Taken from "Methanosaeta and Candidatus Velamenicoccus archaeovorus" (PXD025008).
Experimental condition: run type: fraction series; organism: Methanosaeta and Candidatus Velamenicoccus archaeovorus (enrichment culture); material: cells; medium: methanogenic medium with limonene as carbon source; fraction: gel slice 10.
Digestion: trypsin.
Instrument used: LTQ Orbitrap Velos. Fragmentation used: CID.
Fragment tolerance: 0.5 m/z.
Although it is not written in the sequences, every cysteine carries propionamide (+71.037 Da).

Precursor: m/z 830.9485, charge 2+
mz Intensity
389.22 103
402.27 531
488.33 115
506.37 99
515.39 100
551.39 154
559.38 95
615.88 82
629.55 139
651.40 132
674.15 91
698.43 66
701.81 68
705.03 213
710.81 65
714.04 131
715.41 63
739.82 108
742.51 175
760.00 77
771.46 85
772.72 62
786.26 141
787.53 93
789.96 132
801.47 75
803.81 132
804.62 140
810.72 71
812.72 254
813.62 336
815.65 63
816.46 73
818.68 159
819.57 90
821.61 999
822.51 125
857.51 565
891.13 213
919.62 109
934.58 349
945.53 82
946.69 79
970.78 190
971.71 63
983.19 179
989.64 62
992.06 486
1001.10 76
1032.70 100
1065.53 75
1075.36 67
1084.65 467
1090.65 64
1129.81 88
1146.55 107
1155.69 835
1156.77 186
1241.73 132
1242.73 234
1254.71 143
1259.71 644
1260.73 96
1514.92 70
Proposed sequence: YATAVANLDLNLPSAK [confident]
Modifications: none
Molecular formula: C74H121N19O24
Matched intensity: 56%
Backbone bonds with an ion: 10 of 15
Neutral mass: 1659.882 Da
Order not shown by the fragments: Y1-A2, T3-A4, N7-L8, P13-A15
Annotated peaks:
- b_4-H2O, 389.22
- y_4, 402.27
- b_5-H2O, 488.33
- b_5, 506.37
- y_5, 515.39
- b_6-H2O, 559.38
- y_6, 629.55
- y_14^2, 714.04
- y_7, 742.51
- b_8-NH3, 787.53
- b_8, 804.62
- prec-H2O^2, 821.61
- y_8, 857.51
- b_9, 919.62
- b_10, 1032.70
- y_10, 1084.65
- b_11, 1146.55
- y_11, 1155.69
- y_11 isotope, 1156.77
- b_12-H2O, 1241.73
- b_12-NH3, 1242.73
- y_12, 1254.71
- b_12, 1259.71
- b_12 isotope, 1260.73
- b_15, 1514.92